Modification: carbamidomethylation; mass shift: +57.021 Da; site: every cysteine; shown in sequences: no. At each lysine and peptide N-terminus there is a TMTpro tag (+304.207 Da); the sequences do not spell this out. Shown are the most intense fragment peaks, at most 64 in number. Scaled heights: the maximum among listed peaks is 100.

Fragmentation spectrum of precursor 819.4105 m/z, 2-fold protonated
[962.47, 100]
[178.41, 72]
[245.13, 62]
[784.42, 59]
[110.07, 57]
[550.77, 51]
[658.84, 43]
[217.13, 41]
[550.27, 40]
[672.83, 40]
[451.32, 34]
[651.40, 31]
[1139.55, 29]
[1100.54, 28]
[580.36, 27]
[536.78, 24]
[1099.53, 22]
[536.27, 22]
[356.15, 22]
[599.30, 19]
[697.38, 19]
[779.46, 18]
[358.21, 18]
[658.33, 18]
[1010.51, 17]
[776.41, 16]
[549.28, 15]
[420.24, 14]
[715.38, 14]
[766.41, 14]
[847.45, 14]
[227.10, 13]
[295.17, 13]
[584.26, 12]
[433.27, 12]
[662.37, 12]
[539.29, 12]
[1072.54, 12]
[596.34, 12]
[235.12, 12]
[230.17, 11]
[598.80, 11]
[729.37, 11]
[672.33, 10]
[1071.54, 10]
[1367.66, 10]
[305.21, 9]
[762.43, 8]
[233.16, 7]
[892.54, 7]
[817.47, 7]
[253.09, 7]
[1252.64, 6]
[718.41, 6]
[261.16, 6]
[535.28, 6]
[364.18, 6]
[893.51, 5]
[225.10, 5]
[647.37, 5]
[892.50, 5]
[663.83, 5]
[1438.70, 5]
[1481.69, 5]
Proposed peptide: DELNADHPFIY
ID confidence: 99%
Modifications: only the fixed ones
Calculated monoisotopic mass: 1636.8058 Da
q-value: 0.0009
Source protein: Serpin B5 (SERPINB5, P36952)
Observed mass: 1636.806 Da
Specificity: one end was not made by the enzyme
Residues whose order the peaks leave open: I10-Y11
What each peak is:
y2 +IY 295.17
y4 +PF 539.29
b1 +D 420.24
b2 +E 549.28
b3 +L 662.37
b4 +N 776.41
b5 +A 847.45
b6 +D 962.47
b7 +H 1099.53
b7++ 550.27
b8++ +P 598.80
b9++ +F 672.33
a7 1071.54
internal PFI 358.21
immonium H 110.07
cleaved tag 305.21
b7++ 13C 550.77
a7 13C 1072.54
b7 13C 1100.54

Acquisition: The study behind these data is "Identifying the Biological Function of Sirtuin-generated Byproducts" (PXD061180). Species sampled: Homo sapiens. Conditions of this sample: strain: HCT116; material: cell lysate; extract: soluble fraction after 48-58 °C heat gradient; multiplexed treatments: water control, O-acetyl-ADP-ribose, ADP-ribose, nicotinamide, NAD, AMP (1 mM each). The digest was prepared with trypsin. Which instrument and fragmentation? Orbitrap Fusion Lumos and HCD.